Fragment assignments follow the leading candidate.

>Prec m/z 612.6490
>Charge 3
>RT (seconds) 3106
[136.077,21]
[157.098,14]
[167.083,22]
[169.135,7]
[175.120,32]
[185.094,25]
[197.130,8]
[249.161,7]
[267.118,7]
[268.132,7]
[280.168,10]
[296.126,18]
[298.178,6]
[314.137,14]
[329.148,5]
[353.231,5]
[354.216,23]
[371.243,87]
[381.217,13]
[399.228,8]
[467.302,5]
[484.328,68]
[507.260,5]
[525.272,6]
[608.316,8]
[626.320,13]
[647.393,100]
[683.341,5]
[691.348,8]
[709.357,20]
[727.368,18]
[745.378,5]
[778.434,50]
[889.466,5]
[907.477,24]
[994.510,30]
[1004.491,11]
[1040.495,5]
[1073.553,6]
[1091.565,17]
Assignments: 136.077 is immonium Y, 157.098 is a2, 167.083 is b2-H2O, 169.135 is int PV-CO, 175.120 is y1, 185.094 is b2, 197.130 is int PV, 280.168 is b3-H2O, 296.126 is int PSE-H2O, 298.178 is b3, 314.137 is int PSE, 353.231 is y3-H2O, 354.216 is y3-NH3, 371.243 is y3, 381.217 is b4-H2O, 399.228 is b4, 467.302 is y4-NH3, 484.328 is y4, 525.272 is b6-H2O, 626.320 is b7-H2O, 647.393 is y5, 727.368 is b8-H2O, 745.378 is b8, 778.434 is y6, 889.466 is y7-H2O, 907.477 is y7, 994.510 is y8, 1040.495 is b11-H2O, 1073.553 is y9-H2O, 1091.565 is y9
Leading candidate: PSLTSGTTPSEMYLPVR, high
Molecular formula: C80H130N20O27S
Precursor error: +6.3 ppm
Explained intensity: 89%
Order not fixed by the main ion series: P1-S2, S5-T8, P15-V16

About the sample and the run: The sample was taken from Homo sapiens. For digestion, trypsin was used. Precursor fragmentation: HCD.